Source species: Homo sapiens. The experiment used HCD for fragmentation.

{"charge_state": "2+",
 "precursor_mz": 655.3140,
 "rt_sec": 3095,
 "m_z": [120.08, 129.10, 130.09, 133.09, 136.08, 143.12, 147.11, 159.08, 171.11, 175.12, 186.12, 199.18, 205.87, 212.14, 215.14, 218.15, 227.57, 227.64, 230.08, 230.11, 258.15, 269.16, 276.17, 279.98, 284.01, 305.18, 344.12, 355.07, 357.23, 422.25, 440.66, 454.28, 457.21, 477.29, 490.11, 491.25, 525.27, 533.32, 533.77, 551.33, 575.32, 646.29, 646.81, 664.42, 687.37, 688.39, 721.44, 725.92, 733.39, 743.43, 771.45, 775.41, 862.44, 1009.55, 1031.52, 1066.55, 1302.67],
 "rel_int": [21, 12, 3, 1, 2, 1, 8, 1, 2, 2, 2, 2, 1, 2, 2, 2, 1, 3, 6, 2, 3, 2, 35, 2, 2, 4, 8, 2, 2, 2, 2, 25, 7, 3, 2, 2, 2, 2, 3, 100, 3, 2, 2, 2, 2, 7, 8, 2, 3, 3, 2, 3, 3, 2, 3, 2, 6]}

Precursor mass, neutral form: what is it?
1308.613 Da, which is the difference m/z − 1.00728 multiplied by 2.

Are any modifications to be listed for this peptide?
Negative.

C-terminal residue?
It is lysine (K).

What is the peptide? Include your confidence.
ENGFSSHFVSAK
P(correct): 0.99

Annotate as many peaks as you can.
120.08 = imm. F; 129.10 = y1-H2O; 130.09 = y1-NH3; 147.11 = y1; 218.15 = y2; 305.18 = y3; 525.27 = y10-NH3++; 533.77 = y10++; 646.29 = parent-H2O++; 646.81 = parent-NH3++; 775.41 = y7; 862.44 = y8; 1066.55 = y10

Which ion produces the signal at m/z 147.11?
m/z 147.11: y1, the last residue (K), charge 1+.

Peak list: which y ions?
y1, y2, y3, y7, y8 and y10.